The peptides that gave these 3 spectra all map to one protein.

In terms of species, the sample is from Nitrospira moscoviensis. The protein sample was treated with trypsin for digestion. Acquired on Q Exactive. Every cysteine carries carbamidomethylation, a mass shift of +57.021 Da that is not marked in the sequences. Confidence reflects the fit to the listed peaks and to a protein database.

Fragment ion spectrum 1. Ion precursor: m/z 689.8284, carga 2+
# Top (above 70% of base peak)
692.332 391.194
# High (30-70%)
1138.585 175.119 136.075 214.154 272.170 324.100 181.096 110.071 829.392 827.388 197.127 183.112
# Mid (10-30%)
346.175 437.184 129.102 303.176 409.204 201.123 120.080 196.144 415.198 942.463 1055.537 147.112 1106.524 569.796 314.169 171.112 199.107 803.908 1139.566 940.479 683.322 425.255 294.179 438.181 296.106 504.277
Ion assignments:
y1	175.119
y3	303.176
y6	692.332
y7	829.392
y7(2+)	415.198
b2	324.100
b3	437.184
a2	296.106
Imm-H	110.071
Imm-Y	136.075
Proposed peptides:
* YCLLHPYEGAR, 0.99

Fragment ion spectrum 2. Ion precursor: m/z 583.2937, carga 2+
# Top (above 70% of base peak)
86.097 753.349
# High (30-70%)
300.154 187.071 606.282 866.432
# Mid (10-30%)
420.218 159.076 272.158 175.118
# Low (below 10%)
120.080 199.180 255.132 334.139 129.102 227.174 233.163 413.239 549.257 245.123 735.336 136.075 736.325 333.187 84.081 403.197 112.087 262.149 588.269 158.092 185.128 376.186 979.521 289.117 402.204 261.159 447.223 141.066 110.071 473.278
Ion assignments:
y1	175.118
y2	262.149
y3	333.187
y4	420.218
y5	549.257
y6	606.282
y7	753.349
y8	866.432
y9	979.521
b2	187.071
b3	300.154
b4	413.239
y1-17	158.092
y2-17	245.123
y4-18	402.204
y4-17	403.197
y6-18	588.269
y7-18	735.336
y7-17	736.325
a2	159.076
a3	272.158
internal AL	185.128
internal LL-28	199.180
internal LL	227.174
internal LF-28	233.163
internal LF	261.159
internal FGE	334.139
internal LFGE	447.223
Imm-L/I	86.097
Imm-R-17	112.087
Imm-F	120.080
Proposed peptides:
* DALLFGESASR, 0.99

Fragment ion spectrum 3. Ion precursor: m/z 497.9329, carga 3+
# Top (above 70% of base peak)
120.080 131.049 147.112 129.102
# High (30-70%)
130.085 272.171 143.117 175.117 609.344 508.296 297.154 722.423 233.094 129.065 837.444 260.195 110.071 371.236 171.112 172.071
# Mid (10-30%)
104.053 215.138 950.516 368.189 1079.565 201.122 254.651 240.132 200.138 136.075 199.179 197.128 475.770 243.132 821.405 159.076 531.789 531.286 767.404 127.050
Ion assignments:
y1	175.117
y2	272.171
y3	371.236
y4	508.296
y4(2+)	254.651
y5	609.344
y6	722.423
y7	837.444
y8	950.516
y8(2+)	475.770
y9	1079.565
b2	129.065
y9-18(2+)	531.286
y9-17(2+)	531.789
Imm-H	110.071
Proposed peptides:
* AGNGIELDLTHVPR, 0.99

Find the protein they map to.
Phosphoribosylformylglycinamidine synthase subunit PurL (purL, A0A0K2G9U4).

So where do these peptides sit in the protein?
AGNGIELDLTHVPR (280-293), YCLLHPYEGAR (459-469), DALLFGESASR (663-673).

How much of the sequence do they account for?
5% of the sequence (36 out of 743 residues).